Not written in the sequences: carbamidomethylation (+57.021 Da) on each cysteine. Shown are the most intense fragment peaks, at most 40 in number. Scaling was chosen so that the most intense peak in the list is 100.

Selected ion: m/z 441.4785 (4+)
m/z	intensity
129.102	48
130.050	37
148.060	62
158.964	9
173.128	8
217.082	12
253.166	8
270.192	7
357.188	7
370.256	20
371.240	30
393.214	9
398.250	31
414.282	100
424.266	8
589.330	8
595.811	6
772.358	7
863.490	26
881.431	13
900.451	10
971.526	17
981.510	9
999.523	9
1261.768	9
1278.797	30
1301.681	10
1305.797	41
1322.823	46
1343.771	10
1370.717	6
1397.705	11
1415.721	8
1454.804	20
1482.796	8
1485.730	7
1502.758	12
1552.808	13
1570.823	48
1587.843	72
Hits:
#1 DEKQRDKVSSKNSLE	99%
Precursor mass error: -0.5 ppm; Cleavages seen: 7 of 14; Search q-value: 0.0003; From protein: Heat shock cognate 71 kDa protein (HSPA8, P11142); Taxon: Homo sapiens; Observed mass: 1761.885 Da; Residues whose order the peaks leave open: D1-D6, S9-K11
Peak assignments: y1 (148.060), y1-H2O (130.050), a8 (971.526), a2 (217.082), b13 (1502.758), b12-H2O (1397.705), b7 (900.451), b11 (1301.681), b8 (999.523), b8-H2O (981.510), b12 (1415.721), b13-NH3 (1485.730), b6 (772.358)

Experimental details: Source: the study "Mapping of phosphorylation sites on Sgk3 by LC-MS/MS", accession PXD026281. The sample comes from Homo sapiens. Protease for the digest: Glu-C. Mass spectrometer used: Q Exactive. Fragment peaks have been charge-reduced to 1+ wherever their charge could be determined.